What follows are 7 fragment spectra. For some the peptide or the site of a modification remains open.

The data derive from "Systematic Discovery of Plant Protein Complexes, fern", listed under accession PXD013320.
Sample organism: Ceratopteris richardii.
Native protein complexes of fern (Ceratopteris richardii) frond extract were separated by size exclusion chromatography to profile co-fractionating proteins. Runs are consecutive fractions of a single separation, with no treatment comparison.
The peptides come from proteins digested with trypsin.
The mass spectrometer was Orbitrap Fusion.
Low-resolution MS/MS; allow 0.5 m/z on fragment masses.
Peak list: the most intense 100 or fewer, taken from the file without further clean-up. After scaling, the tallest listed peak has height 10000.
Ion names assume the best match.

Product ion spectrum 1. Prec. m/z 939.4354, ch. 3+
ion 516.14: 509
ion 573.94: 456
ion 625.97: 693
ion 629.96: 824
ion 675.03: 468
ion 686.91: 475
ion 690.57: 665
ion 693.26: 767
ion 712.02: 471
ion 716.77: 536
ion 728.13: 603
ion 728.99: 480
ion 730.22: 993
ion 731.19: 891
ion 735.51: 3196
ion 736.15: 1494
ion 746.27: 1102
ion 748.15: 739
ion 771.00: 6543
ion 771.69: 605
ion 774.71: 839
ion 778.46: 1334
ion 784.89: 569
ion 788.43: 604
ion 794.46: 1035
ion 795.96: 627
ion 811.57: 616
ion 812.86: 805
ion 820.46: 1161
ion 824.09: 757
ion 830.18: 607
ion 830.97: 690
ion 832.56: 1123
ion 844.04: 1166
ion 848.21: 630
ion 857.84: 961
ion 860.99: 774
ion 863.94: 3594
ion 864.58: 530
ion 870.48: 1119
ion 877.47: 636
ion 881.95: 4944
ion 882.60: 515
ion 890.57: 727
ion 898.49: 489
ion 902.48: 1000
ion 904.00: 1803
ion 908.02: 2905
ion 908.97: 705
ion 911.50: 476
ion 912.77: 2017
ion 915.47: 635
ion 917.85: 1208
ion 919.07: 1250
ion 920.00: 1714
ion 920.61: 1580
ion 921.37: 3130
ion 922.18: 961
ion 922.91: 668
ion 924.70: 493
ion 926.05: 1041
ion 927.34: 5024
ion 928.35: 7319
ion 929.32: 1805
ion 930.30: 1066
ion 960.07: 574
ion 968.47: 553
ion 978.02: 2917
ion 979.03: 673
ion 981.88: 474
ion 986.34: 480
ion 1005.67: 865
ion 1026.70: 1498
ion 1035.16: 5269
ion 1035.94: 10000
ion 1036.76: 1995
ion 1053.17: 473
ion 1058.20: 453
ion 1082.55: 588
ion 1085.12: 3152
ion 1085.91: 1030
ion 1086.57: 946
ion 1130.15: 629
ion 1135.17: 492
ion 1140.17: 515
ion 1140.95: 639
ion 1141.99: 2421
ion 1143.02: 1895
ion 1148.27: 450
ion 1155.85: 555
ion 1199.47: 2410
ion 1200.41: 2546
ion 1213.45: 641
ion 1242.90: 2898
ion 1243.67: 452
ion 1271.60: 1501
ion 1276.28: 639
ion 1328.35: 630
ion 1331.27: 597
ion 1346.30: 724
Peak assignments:
730.22 y6+
735.51 y13++
771.00 y14++
820.46 y15++
863.94 y16++
928.35 y17++
978.02 y18++
1035.94 y19++
1085.12 y20++
1141.99 y21++
1199.47 y22++
1271.60 y24++
881.95 y25+++
746.27 b8+
968.47 y8-H2O+
Ranked matches: {"GDTGSDNVDVESVAPASVEQKPDDVER picked at isotope +1": "confident"}
Chemical formula: C114H183N33O50; Cleavages seen: 13 of 26

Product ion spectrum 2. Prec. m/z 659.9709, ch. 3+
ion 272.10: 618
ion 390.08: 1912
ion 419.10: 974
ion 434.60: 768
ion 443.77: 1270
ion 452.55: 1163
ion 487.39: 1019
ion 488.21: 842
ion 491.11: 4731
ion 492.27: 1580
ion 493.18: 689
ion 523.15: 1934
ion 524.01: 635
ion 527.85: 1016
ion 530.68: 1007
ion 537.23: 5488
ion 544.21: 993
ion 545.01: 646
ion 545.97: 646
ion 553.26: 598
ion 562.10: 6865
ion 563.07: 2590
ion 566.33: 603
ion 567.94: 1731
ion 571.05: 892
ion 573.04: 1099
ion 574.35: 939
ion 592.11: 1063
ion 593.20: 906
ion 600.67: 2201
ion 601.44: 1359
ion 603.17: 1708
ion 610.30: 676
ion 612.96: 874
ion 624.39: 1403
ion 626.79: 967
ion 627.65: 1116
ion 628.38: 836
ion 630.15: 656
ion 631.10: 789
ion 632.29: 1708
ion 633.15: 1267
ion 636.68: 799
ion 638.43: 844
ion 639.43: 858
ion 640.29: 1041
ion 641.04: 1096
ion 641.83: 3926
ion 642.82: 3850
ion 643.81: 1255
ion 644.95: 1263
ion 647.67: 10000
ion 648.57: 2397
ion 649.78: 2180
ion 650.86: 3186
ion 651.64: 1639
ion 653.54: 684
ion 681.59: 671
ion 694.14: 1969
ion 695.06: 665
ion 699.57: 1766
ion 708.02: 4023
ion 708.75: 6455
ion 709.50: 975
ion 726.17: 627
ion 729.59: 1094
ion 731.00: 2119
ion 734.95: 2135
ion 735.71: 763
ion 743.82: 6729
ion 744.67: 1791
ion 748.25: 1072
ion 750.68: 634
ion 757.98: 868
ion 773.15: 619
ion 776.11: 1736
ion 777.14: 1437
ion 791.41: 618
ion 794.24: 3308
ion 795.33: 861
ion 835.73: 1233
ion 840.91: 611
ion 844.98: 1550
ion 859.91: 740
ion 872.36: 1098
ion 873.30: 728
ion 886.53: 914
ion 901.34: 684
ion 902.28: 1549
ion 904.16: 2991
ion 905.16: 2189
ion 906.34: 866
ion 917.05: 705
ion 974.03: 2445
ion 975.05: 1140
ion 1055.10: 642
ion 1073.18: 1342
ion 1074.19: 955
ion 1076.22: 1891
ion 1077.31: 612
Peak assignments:
390.08 y3+
491.11 y4+
562.10 y5+
776.11 y7+
904.16 y8+
530.68 y10++
574.35 y11++
537.23 b10++
708.75 b13++
743.82 b14++
794.24 b15++
844.98 b16++
492.27 y4+ 13C
563.07 y5+ 13C
905.16 y8+ 13C
Ranked matches: {"VHEYDDASGVQDVATTNR picked at isotope +1": "confident"}
Chemical formula: C81H125N25O33; Cleavages seen: 8 of 17

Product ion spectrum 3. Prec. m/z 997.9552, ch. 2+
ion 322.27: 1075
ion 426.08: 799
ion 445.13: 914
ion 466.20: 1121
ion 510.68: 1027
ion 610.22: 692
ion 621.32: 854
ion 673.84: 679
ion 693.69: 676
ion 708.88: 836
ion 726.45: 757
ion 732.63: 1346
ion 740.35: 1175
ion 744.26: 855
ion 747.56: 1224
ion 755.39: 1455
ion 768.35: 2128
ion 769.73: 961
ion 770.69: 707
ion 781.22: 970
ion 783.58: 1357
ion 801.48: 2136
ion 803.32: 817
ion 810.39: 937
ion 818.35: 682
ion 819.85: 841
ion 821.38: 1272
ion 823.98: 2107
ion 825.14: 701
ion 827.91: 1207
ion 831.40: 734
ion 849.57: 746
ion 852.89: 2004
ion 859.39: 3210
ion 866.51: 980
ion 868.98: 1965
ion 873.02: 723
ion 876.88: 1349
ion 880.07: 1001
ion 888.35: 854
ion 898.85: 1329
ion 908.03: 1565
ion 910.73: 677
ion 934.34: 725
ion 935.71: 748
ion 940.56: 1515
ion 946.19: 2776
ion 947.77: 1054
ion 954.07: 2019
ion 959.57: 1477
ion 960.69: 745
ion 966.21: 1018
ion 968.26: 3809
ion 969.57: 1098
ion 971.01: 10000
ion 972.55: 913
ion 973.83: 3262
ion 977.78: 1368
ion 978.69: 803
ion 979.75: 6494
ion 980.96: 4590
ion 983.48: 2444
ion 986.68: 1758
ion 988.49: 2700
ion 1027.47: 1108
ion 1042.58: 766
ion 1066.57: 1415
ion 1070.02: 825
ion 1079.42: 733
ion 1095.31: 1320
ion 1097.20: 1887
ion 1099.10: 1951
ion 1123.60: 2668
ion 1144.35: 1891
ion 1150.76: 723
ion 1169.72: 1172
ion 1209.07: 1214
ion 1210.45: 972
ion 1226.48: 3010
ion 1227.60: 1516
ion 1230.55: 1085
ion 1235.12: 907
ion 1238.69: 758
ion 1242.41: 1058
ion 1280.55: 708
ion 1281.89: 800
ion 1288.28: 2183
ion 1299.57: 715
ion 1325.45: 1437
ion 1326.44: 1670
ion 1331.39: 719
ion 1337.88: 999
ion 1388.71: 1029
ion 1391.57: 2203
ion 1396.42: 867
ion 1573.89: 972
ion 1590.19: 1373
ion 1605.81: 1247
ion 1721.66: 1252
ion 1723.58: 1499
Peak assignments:
968.26 y9+
1226.48 y11+
1325.45 y12+
859.39 y15++
768.35 b6+
1123.60 b9+
466.20 y4-H2O+
1079.42 y10-H2O+
740.35 a6+ or y7-NH3+
988.49 p-H2O++
1227.60 y11+ 13C
Ranked matches: {"YNLFMVEEPNSEGPDPR picked at isotope +1": "possible"}

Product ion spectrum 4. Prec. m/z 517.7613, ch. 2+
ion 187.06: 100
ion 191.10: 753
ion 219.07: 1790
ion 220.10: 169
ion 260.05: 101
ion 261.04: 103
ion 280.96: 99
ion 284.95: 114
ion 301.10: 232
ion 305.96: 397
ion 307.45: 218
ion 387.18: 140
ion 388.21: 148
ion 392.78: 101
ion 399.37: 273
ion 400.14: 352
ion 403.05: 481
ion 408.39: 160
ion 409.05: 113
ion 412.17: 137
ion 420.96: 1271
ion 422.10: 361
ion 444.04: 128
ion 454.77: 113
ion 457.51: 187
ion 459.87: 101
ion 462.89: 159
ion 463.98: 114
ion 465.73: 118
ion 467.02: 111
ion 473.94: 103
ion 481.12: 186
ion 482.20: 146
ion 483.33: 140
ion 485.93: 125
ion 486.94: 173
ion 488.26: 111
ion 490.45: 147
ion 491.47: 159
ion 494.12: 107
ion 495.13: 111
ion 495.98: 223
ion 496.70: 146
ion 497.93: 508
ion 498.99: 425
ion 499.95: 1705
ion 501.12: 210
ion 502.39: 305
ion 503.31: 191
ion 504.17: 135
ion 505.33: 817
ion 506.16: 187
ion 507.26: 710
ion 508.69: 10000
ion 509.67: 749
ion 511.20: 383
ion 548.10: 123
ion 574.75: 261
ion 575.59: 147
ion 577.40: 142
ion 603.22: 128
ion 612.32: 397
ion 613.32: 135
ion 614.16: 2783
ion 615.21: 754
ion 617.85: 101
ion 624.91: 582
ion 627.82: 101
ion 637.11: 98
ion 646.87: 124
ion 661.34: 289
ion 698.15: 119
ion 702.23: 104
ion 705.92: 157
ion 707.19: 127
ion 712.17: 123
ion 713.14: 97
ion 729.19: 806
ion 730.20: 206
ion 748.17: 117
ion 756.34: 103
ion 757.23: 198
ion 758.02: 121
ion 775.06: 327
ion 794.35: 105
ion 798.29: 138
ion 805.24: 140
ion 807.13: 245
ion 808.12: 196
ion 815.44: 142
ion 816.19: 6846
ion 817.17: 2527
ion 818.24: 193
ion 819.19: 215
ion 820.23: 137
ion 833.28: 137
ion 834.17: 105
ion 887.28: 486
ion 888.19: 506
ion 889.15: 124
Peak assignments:
614.16 y5+
729.19 y6+
816.19 y7+
887.28 y8+
219.07 b2+
305.96 b3+
420.96 b4+
775.06 b7+
888.19 b8+
403.05 b4-H2O+
499.95 b5-H2O+
508.69 p-H2O++
422.10 b4+ 13C
501.12 b5-H2O+ 13C
615.21 y5+ 13C
730.20 y6+ 13C
817.17 y7+ 13C
889.15 b8+ 13C
Ranked matches: {"FASDPEQLK": "confident"}
Chemical formula: C46H71N11O16; Error: +0.0 ppm; Cleavages seen: 6 of 8

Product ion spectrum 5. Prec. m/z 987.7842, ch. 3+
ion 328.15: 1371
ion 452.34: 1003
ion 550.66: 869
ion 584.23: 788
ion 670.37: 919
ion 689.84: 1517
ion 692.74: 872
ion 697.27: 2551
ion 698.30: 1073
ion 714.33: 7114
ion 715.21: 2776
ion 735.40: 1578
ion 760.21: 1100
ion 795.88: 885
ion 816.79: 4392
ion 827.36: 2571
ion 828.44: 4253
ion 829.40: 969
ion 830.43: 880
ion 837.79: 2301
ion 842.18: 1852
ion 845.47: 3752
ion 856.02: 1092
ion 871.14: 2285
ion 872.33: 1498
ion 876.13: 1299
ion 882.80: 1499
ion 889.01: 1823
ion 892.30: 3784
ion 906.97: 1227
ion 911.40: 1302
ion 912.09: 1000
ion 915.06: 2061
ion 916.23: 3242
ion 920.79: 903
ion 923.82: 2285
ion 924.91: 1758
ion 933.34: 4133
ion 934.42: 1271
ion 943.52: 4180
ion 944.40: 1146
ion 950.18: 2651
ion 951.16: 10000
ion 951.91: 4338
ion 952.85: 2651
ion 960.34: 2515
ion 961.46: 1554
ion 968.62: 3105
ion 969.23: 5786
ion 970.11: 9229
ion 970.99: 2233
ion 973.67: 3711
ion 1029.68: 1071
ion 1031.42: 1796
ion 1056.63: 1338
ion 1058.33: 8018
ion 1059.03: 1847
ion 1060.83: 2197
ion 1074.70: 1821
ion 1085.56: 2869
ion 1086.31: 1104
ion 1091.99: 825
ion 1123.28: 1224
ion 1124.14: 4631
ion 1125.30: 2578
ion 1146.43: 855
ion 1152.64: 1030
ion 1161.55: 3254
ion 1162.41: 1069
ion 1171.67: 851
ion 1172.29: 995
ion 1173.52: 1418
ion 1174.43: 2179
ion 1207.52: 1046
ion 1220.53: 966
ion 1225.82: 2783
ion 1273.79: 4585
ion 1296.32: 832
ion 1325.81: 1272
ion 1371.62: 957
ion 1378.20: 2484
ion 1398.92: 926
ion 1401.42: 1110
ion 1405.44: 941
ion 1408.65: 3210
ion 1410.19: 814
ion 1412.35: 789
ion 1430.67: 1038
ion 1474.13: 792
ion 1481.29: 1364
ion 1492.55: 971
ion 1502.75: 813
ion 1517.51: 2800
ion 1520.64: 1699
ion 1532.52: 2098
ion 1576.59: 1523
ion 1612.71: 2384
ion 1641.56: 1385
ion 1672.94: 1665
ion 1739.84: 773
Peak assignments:
1085.56 y11+
943.52 y18++
1058.33 y20++
845.47 b8+
1074.70 b10+
837.79 b15++
584.23 b6-NH3+
827.36 b8-H2O+
697.27 b7-NH3+ or y7-NH3+
714.33 y7+ or b7+
Ranked matches: {"QASENALMTQDQQNDISGGEQPGGEVQK picked at isotope +2": "probable"}
Chemical formula: C118H191N37O50S; Cleavages seen: 4 of 27

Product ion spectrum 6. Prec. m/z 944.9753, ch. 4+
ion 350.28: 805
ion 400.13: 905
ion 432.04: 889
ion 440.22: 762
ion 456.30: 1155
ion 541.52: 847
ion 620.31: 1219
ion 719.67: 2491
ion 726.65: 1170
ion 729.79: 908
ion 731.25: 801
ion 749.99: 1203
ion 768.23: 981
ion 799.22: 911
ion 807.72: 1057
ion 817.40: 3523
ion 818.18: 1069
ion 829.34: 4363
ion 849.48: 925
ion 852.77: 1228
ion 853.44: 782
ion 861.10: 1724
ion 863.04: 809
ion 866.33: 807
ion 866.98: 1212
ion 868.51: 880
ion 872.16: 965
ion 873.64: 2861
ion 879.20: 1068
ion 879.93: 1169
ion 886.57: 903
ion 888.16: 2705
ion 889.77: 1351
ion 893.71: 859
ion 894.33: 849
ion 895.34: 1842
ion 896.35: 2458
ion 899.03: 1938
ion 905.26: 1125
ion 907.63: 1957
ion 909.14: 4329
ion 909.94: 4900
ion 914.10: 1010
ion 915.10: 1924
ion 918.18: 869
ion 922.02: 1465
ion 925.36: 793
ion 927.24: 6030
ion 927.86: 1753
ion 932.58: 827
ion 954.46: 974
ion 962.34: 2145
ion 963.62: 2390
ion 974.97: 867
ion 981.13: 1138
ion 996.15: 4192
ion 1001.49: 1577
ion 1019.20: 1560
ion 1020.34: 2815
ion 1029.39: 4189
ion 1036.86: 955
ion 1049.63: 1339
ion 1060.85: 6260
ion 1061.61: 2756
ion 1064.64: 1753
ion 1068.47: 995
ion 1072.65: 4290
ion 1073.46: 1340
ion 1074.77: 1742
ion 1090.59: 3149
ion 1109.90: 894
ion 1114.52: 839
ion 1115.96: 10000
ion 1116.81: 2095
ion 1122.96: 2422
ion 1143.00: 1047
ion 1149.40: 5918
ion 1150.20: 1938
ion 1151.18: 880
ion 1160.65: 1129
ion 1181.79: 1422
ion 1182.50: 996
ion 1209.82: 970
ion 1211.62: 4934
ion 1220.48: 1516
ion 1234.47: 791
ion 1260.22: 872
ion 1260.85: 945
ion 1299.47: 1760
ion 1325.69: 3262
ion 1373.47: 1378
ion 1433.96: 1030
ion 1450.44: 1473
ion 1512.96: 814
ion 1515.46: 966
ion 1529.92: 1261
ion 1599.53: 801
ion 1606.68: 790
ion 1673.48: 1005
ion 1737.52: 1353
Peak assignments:
817.40 y8+
932.58 y9+
1090.59 y11+
1260.85 y13+
829.34 y17++
893.71 y18++
1072.65 y22++
1433.96 y30++
456.30 b9++
996.15 b21++
1060.85 b22++
1109.90 b23++
1673.48 b35++
894.33 b9-NH3+
1001.49 y20++ or y10-H2O+
Ranked matches: {"SPDVAPQ(deam)SKPEAPAASVAASEEPTPTVAASDVSQAVVSK": "possible", "SPDVAPQSKPEAPAASVAASEEPTPTVAASDVSQAVVSK picked at isotope +1": "unlikely"}
A deamidated peptide is hard to tell from a heavier isotope of the unmodified one.

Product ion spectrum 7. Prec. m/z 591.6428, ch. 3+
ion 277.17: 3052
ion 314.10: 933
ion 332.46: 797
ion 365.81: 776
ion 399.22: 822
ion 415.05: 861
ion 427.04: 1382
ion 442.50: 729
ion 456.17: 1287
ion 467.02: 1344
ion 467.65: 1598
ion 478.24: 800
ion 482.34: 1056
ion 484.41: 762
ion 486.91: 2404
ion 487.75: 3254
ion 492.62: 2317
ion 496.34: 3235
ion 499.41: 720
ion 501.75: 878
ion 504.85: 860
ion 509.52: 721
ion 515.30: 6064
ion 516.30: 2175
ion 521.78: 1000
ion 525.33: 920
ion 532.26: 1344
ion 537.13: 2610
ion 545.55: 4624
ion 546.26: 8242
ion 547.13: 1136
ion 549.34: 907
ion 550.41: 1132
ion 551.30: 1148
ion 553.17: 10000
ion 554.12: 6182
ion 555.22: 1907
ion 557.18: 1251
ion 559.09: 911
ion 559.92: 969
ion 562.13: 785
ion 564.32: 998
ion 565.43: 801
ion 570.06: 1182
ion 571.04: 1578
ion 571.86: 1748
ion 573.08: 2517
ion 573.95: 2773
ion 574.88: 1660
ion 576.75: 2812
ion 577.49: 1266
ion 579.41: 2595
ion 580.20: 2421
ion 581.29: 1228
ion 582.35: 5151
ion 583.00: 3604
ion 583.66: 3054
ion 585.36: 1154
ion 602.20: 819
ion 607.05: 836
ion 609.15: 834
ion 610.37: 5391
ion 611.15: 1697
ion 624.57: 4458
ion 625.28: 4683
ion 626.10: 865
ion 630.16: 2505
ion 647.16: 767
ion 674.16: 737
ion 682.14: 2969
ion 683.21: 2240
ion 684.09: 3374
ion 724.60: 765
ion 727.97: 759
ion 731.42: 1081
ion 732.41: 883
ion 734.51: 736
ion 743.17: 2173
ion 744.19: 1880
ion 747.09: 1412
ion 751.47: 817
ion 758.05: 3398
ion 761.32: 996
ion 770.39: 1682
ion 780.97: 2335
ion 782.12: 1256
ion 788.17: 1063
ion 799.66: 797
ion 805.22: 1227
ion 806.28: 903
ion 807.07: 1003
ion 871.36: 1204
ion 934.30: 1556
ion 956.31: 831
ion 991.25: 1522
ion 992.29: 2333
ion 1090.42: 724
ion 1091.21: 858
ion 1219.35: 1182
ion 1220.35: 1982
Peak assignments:
456.17 y4+
553.17 y5+
277.17 y5++
484.41 y8++
583.66 y10++
724.60 y13++
780.97 y14++
550.41 b5+
496.34 b9++
1090.42 b10+
546.26 b10++
610.37 b11++
799.66 b15++
532.26 b5-H2O+
Ranked matches: {"NPLPQGPTWVEPPSPR picked at isotope +1": "confident"}
Chemical formula: C81H122N22O23; Cleavages seen: 10 of 15